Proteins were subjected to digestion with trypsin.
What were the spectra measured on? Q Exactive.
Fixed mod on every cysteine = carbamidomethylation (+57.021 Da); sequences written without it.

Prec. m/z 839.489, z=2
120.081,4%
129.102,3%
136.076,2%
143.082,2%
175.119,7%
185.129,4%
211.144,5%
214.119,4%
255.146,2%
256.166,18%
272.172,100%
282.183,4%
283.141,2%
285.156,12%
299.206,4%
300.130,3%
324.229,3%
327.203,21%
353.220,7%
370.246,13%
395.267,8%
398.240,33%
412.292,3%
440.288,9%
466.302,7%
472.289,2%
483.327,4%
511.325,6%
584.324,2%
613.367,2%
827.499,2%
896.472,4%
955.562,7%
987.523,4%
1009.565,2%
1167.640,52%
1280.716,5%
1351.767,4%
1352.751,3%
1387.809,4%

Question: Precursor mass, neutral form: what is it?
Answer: Take the m/z, subtract 1.00728, multiply what remains by 2, and you get 1676.963 Da.

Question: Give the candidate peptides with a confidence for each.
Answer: AALAALPDGATLLIDPR
Confidence: 99%
Could also be: -

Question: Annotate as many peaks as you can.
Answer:
- 143.08: b2
- 175.12: y1
- 185.13: internal-AL
- 211.14: internal-LP
- 255.15: y2-17
- 256.17: b3
- 272.17: y2
- 282.18: internal-ALP
- 299.21: a4
- 327.20: b4
- 353.22: internal-AALP
- 370.25: a5
- 398.24: b5
- 483.33: a6
- 511.33: b6
- 584.32: y11(2+)
- 613.37: y5
- 827.50: y7
- 955.56: y9
- 1167.64: y11
- 1280.72: y12
- 1351.77: y13

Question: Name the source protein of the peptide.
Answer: Aminopeptidase P family protein (DPR02_34460, A0AAQ0F641, Burkholderia cepacia), residues 266 to 282; it is shared, with other genes numbering 16.

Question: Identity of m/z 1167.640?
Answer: That's y11 at m/z 1167.640, in other words the last 11 residues (PDGATLLIDPR), charge 1+.

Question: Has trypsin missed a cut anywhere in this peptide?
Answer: No site was missed.